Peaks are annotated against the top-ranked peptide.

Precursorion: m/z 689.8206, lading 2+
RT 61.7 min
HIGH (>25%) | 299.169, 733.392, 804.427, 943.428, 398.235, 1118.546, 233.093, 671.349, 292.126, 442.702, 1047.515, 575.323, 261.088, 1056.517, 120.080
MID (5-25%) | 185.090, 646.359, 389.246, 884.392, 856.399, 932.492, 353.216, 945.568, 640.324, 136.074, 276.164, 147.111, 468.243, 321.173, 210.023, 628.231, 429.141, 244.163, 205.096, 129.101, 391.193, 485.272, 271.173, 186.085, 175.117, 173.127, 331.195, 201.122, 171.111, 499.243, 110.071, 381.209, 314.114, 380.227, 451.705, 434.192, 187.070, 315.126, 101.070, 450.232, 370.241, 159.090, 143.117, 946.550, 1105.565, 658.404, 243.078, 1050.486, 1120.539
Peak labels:
175.117: y(1)
276.164: y(2)
389.246: y(3)
575.323: y(4)
646.359: y(5)
733.392: y(6)
804.427: y(7)
932.492: y(8)
1047.515: y(9)
1118.546: y(10)
261.088: b(2)
243.078: b(2)-H2O
314.114: b(3)-H2O
429.141: b(4)-H2O
628.231: b(6)-H2O
233.093: a(2)
315.126: internal ADQ
101.070: Imm-Q
159.090: Imm-W
Top hit: EMADQASAWLTR (confident, 99%)
Mods: none | Calculated monoisotopic mass: 1377.6347 Da | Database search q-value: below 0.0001 | Taxon: Homo sapiens | Stretches of unproven order: E1-M2

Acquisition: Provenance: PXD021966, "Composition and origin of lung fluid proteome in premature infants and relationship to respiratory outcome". Organism(s): Homo sapiens. Global proteomics of tracheal aspirate and plasma from intubated extremely premature infants with lung injury, to find the composition and origin of lung fluid proteins and candidate biomarkers of later respiratory outcome. This deposit contains tracheal aspirate and plasma runs from different infants. Experimental condition: material: tracheal aspirate; clinical group: intubated premature infant with lung injury. enzyme=trypsin. Acquired on Q Exactive with HCD.